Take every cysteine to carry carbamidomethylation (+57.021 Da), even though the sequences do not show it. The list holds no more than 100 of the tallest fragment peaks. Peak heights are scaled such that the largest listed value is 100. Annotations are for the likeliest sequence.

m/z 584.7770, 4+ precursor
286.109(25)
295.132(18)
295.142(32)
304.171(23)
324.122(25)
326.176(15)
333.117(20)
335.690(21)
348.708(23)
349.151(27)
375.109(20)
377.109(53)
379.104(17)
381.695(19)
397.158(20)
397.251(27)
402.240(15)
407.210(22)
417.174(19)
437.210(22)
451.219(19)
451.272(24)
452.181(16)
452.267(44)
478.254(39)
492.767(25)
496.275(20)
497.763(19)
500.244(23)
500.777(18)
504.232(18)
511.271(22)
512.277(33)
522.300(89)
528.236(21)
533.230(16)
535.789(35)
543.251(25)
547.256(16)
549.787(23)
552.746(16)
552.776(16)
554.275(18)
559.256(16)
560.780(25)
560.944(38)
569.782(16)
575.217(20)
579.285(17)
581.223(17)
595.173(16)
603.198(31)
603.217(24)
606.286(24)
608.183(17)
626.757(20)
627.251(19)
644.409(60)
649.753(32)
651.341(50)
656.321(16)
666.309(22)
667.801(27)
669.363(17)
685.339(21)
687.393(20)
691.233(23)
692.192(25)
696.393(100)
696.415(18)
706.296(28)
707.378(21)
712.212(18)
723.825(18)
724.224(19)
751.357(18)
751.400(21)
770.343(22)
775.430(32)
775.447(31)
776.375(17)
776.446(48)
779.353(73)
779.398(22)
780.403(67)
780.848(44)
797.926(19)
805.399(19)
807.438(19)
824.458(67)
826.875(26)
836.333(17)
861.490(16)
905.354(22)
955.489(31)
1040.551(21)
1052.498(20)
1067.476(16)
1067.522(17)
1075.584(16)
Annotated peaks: y3 +HIK 397.25, y4 +D 512.28, y6 +LA 696.42, y6^2 348.71, y7 +Q 824.46, y8 +M 955.49, y8^2 478.25, y11^2 +DCT 666.31, y13^2 +PE 779.35, b4 451.27, b5 +A 522.30, b6 +E 651.34, b6^2 326.18, b7 +Q 779.40, y7-17 807.44, y13-18^2 770.34, b7-17^2 381.70, int(DCT) 377.11, int(LADH) 437.21
Candidate: SIHLAEQPEDCTMQLADHIK, probability 0.99
Protein match: Dynactin subunit 1 (DCTN1, Q14203) | Cleavage: one end was not made by the enzyme

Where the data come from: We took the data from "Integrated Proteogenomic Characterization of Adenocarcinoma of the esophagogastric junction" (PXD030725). Sample: Homo sapiens. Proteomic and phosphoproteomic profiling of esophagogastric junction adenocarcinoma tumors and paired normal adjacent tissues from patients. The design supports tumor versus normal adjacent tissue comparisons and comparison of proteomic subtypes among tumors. The sample: material: esophagogastric junction tissue. For digestion, trypsin was used. The measurements were made on autoflex.